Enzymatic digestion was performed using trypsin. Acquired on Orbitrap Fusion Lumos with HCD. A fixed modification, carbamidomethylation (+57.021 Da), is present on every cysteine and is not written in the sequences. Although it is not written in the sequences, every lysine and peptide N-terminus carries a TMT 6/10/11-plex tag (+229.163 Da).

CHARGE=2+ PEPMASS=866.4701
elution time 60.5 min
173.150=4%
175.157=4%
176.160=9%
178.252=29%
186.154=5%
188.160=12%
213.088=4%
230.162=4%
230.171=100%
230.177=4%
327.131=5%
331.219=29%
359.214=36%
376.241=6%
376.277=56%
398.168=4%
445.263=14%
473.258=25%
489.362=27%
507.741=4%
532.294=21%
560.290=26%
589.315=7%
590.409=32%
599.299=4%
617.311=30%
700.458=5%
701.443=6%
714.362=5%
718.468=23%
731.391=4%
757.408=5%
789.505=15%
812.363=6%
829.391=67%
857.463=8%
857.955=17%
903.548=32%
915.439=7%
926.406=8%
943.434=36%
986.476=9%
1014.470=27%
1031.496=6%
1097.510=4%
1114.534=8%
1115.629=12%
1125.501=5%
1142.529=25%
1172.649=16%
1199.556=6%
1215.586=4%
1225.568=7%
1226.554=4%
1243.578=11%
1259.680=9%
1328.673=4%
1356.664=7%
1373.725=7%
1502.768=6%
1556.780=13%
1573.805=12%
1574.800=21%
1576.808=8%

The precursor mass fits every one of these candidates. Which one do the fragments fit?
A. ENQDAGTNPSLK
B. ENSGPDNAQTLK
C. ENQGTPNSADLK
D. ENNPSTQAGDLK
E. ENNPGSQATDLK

B; ENSGPDNAQTLK. Matches among the b and y ions: 8 for A, 21 for B, 8 for C, 8 for D and 8 for E.

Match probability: 99%
Identified fragments:
- internal PD, 213.09
- whole tag, 230.17
- internal PDN, 327.13
- a1, 331.22
- b1, 359.21
- y1, 376.28
- internal PDNA, 398.17
- a2, 445.26
- b2, 473.26
- y2, 489.36
- a3, 532.29
- b3, 560.29
- a4, 589.32
- y3, 590.41
- b4-H2O, 599.30
- b4, 617.31
- y4-H2O, 700.46
- y4-NH3, 701.44
- b5, 714.36
- y4, 718.47
- y5, 789.51
- b6-NH3, 812.36
- b6, 829.39
- precursor-H2O 2+, 857.46
- precursor-NH3 2+, 857.96
- y6, 903.55
- a7, 915.44
- b7-NH3, 926.41
- b7, 943.43
- a8, 986.48
- b8, 1014.47
- a9, 1114.53
- y8, 1115.63
- b9-NH3, 1125.50
- b9, 1142.53
- y9, 1172.65
- a10, 1215.59
- b10-H2O, 1225.57
- b10-NH3, 1226.55
- b10, 1243.58
- y10, 1259.68
- a11, 1328.67
- b11, 1356.66
- y11, 1373.73